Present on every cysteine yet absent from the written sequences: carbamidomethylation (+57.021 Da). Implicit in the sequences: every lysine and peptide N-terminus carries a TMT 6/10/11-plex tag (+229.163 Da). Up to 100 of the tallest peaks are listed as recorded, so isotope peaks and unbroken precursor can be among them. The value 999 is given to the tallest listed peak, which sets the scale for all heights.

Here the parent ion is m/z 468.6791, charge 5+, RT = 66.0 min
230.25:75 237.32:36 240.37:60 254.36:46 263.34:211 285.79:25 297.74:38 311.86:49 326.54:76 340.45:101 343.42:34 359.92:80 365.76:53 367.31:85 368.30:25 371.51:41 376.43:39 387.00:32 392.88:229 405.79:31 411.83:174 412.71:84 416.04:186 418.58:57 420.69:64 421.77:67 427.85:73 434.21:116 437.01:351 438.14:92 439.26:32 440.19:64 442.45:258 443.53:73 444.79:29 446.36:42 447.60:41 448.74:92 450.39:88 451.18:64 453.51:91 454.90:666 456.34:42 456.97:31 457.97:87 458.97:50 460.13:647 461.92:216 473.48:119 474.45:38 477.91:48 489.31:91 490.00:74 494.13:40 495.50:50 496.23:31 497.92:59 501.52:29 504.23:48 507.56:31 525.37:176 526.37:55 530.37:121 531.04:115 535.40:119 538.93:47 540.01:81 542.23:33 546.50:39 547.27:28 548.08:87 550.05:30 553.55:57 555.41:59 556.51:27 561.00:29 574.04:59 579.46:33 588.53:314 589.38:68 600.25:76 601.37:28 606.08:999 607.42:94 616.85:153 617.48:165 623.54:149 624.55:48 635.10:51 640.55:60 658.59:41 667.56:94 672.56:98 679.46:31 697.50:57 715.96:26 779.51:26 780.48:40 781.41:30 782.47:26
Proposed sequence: HASPDKWNDKPK
Est. probability: 98%
Modifications: only the fixed ones
Calculated monoisotopic mass: 2338.3569 Da
Matched intensity: 23%
Bonds covered: 4 of 11
From protein: Chromosome alignment-maintaining phosphoprotein 1 (CHAMP1, Q96JM3)
Residues: 85-96
Species: Homo sapiens
Residues whose order the peaks leave open: A2-S3, P4-K6, N8-K12
Annotated peaks:
ion	m/z
y5^2+	530.37
y6^2+	623.54
y9^3+	606.08
b1	367.31
b3	525.37
b3^2+	263.34
b6^2+	548.08
y3^2+ or y6^3+	416.04
y2 or y4^2+	473.48
b1 M+1	368.30
b3 M+1	526.37

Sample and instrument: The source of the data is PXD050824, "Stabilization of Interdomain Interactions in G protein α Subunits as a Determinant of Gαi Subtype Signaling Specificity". Sample origin: Homo sapiens. Protein digestion was performed with trypsin. How were the spectra acquired? On Orbitrap Fusion, using CID. Fragment tolerance: 0.5 m/z.